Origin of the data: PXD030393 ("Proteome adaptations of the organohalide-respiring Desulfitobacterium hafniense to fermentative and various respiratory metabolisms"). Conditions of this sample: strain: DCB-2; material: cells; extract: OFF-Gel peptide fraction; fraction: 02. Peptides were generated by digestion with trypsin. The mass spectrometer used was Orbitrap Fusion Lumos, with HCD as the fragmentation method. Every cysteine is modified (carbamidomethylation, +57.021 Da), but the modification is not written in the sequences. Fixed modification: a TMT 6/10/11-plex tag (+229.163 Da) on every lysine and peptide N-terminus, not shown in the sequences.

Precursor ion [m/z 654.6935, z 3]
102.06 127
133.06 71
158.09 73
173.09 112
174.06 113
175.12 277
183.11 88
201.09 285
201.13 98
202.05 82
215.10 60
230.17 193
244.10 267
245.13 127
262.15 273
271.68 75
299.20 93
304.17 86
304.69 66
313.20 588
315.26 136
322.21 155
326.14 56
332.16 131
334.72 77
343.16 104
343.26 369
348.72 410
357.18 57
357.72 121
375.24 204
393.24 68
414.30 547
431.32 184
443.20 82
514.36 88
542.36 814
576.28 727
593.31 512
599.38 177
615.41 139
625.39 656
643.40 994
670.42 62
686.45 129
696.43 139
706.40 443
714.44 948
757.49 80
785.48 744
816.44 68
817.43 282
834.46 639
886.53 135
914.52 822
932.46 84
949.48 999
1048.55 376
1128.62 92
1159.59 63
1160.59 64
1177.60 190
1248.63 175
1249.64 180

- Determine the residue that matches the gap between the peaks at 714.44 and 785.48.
  The separation is 71.04, consistent with alanine (A) at residue mass 71.04.

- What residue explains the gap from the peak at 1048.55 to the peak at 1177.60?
  The gap comes to 129.05. The residue that fits is glutamate (E), residue mass 129.04.

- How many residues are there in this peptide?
  15 residues in total.

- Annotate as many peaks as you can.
  y1 +R 175.12
y2 +S 262.15
y3 +L 375.24
y4 +W[Dioxidation] 593.31
y5 +I 706.40
y6 +Q 834.46
y7 +D 949.48
y8 +V 1048.55
y9 +E 1177.60
y10 +A 1248.63
b1 +I 343.26
b2 +A 414.30
b3 +Q 542.36
b4 +T 643.40
b5 +A 714.44
b6 +A 785.48
b7 +E 914.52
b9 +VD 1128.62
y1-NH3 158.09
y2-NH3 245.13
y4-NH3 576.28
y6-H2O 816.44
y6-NH3 817.43
y7-NH3 932.46
y9-H2O 1159.59
b4-H2O 625.39
b5-H2O 696.43
a1 315.26
a3 514.36
a4 615.41
a5 686.45
a6 757.49
a7 886.53
int(TA) 173.09
int(LS-H2O) 183.11
int(AE) 201.09
int(LS) 201.13
int(VD) 215.10
int(DQ) 244.10
int(IW[Dioxidation]-CO) 304.17
int(IW[Dioxidation]) 332.16
int(VDQ) 343.16
int(DQI) 357.18
imm(E) 102.06
intact tag 230.17
y9-H2O 13C 1160.59
y10 13C 1249.64

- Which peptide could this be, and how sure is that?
  IAQTAAEVDQIW[Dioxidation]LSR - 0.90

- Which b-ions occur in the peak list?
  b1, b2, b3, b4, b5, b6, b7 and b9.

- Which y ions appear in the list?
  y1, y2, y3, y4, y5, y6, y7, y8, y9 and y10.